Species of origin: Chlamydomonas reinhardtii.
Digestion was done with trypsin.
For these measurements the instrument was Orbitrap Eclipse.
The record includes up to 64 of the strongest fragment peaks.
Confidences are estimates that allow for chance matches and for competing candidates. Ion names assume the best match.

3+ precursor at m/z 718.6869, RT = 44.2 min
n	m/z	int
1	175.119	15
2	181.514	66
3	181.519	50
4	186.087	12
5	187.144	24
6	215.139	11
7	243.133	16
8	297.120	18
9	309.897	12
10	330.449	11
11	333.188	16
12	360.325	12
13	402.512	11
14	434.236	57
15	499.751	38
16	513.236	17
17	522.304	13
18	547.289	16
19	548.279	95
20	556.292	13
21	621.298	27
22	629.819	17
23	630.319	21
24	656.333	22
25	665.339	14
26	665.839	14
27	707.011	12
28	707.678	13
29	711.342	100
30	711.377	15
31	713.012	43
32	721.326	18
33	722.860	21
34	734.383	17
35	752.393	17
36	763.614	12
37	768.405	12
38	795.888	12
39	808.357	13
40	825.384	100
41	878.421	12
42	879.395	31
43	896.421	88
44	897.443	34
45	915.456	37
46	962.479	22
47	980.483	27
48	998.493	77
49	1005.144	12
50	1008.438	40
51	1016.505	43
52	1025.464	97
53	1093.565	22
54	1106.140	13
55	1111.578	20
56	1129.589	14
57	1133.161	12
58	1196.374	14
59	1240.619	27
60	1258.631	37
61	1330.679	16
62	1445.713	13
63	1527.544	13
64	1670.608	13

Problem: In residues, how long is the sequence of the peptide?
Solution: 19 residues.

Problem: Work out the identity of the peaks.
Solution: 175.119 = y1; 333.188 = y3; 434.236 = y4; 548.279 = y5; 711.342 = y6; 825.384 = y7; 896.421 = y8; 1025.464 = y9; 513.236 = y9(2+); 962.479 = y17(2+); 752.393 = b7; 915.456 = b8; 1016.505 = b9; 1129.589 = b10; 1258.631 = b11; 629.819 = b11(2+); 665.339 = b12(2+); 808.357 = y7-NH3; 879.395 = y8-NH3; 1008.438 = y9-NH3; 621.298 = b6-H2O; 734.383 = b7-H2O; 897.443 = b8-H2O; 998.493 = b9-H2O; 499.751 = b9-H2O(2+); 1111.578 = b10-H2O; 556.292 = b10-H2O(2+); 1240.619 = b11-H2O; 656.333 = b12-H2O(2+); 713.012 = prec-NH3(3+); 186.087 = int AN; 187.144 = int LT-CO; 215.139 = int LT; 243.133 = int IE; 630.319 = b11(2+)+i; 665.839 = b12(2+)+i

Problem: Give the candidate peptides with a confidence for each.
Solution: ETGLTHLYTIEANYNTSAR
Reliability: secure, 99%
Other candidates: -

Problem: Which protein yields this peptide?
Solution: Cytosolic carboxypeptidase-like protein 5 (CHLRE_12g528100v5, A0A2K3D4L6), residues 548 to 566.